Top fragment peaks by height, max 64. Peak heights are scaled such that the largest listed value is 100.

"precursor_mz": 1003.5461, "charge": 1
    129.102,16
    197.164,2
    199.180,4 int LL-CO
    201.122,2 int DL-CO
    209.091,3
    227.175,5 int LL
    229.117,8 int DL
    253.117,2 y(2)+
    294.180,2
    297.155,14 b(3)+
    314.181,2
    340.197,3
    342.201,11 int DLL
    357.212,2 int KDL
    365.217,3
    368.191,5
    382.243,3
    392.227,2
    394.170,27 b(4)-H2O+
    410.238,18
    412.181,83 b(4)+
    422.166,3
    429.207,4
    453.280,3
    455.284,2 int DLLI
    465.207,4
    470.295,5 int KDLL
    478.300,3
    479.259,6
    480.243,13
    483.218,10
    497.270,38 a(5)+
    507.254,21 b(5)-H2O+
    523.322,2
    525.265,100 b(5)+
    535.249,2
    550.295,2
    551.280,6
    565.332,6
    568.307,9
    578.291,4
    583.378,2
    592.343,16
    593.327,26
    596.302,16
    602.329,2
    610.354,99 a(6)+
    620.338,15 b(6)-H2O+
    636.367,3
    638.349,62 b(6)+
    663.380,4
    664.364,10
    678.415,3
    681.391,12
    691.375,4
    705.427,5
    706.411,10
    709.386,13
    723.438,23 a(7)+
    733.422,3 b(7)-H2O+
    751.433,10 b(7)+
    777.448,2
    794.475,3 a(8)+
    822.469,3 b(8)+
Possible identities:
- (-17.03)-QGKDLLIAY, probability 0.99
Mods: cyclisation to pyroglutamate on the N-terminus
Calculated mass: 1002.5386 Da
From protein: Protein disulfide-isomerase A3 (PDIA3, P30101)
Protein positions: 256-264
Residues whose order the peaks leave open: Q1-K3

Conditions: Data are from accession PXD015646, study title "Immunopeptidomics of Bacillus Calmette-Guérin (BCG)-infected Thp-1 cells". The study looks for mycobacterial peptides presented by HLA molecules on THP-1 macrophages infected with BCG, to find new tuberculosis vaccine antigens. HLA class I (W6/32) peptides were eluted from infected cells under several conditions (live or heat-killed BCG, with or without IFN-gamma plus anti-IL10, harvested at 1 or 7 days). Each sample was split into two HPLC fraction pools. Recorded for this sample: organism: Homo sapiens infected with Mycobacterium bovis BCG; strain: THP-1; material: macrophage-like cells (PMA-differentiated); treatment: infection with BCG-GFP; extract: HLA class I-bound peptides (W6/32 immunoprecipitation); fraction: pooled even HPLC fractions. Prep note: protease digestion skipped. Instrument: Orbitrap Fusion Lumos.